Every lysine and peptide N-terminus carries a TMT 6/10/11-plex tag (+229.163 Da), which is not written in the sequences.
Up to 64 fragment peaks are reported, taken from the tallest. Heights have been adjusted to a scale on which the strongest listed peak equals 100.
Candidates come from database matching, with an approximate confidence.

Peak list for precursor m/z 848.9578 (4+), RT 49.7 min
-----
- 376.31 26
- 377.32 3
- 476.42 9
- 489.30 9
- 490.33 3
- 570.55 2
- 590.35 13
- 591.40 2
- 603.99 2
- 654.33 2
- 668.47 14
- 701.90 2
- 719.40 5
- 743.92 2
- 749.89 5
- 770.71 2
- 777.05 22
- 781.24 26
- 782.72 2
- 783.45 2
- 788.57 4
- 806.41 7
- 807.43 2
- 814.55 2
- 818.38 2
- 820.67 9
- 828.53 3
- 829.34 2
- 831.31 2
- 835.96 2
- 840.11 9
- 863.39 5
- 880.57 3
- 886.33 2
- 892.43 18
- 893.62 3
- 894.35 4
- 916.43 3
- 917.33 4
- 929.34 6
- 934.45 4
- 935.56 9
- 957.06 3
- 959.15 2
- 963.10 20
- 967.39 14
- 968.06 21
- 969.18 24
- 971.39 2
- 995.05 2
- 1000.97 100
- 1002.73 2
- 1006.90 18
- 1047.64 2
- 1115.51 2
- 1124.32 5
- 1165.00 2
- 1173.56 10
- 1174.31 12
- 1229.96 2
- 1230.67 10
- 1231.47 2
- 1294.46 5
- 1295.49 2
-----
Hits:
1) VVAAPQRPGTEPQPEM(+15.99)PDTVLQSETLK [99%]
Modified residues: oxidation on M16
Explained intensity: 33%
Cleavages seen: 12 of 26
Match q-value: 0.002
Order not fixed by the main ion series: V1-R7, P8-T10, P12-Q13, P14-M16, P17-V20
Labelled peaks:
-----
- 376.31 26 (y1)
- 377.32 3 (y1 M+1)
- 476.42 9 (b7++)
- 489.30 9 (y2)
- 490.33 3 (y2 M+1)
- 570.55 2 (unknown)
- 590.35 13 (y3)
- 591.40 2 (y3 M+1)
- 603.99 2 (b10++)
- 654.33 2 (unknown)
- 668.47 14 (b11++)
- 701.90 2 (unknown)
- 719.40 5 (y4)
- 743.92 2 (unknown)
- 749.89 5 (unknown)
- 770.71 2 (unknown)
- 777.05 22 (unknown)
- 781.24 26 (b13++)
- 782.72 2 (unknown)
- 783.45 2 (unknown)
- 788.57 4 (unknown)
- 806.41 7 (y5)
- 807.43 2 (y5 M+1)
- 814.55 2 (unknown)
- 818.38 2 (unknown)
- 820.67 9 (unknown)
- 828.53 3 (unknown)
- 829.34 2 (unknown)
- 831.31 2 (unknown)
- 835.96 2 (unknown)
- 840.11 9 (unknown)
- 863.39 5 (unknown)
- 880.57 3 (unknown)
- 886.33 2 (unknown)
- 892.43 18 (unknown)
- 893.62 3 (unknown)
- 894.35 4 (unknown)
- 916.43 3 (unknown)
- 917.33 4 (unknown)
- 929.34 6 (unknown)
- 934.45 4 (y6)
- 935.56 9 (unknown)
- 957.06 3 (unknown)
- 959.15 2 (unknown)
- 963.10 20 (unknown)
- 967.39 14 (b16++)
- 968.06 21 (unknown)
- 969.18 24 (unknown)
- 971.39 2 (unknown)
- 995.05 2 (unknown)
- 1000.97 100 (unknown)
- 1002.73 2 (unknown)
- 1006.90 18 (b17-H2O++)
- 1047.64 2 (y7)
- 1115.51 2 (unknown)
- 1124.32 5 (unknown)
- 1165.00 2 (unknown)
- 1173.56 10 (b20++ or y19++)
- 1174.31 12 (unknown)
- 1229.96 2 (unknown)
- 1230.67 10 (unknown)
- 1231.47 2 (unknown)
- 1294.46 5 (unknown)
- 1295.49 2 (unknown)
-----

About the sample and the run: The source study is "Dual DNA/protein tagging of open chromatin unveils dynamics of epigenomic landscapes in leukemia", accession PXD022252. The biological source of the sample is Homo sapiens. Conditions of this sample: material: nuclear lysate; extract: streptavidin enrichment of biotin-tagged chromatin proteins. enzyme=trypsin. Setup: LTQ Orbitrap, CID. MS2 resolution: low (0.5 m/z tolerance).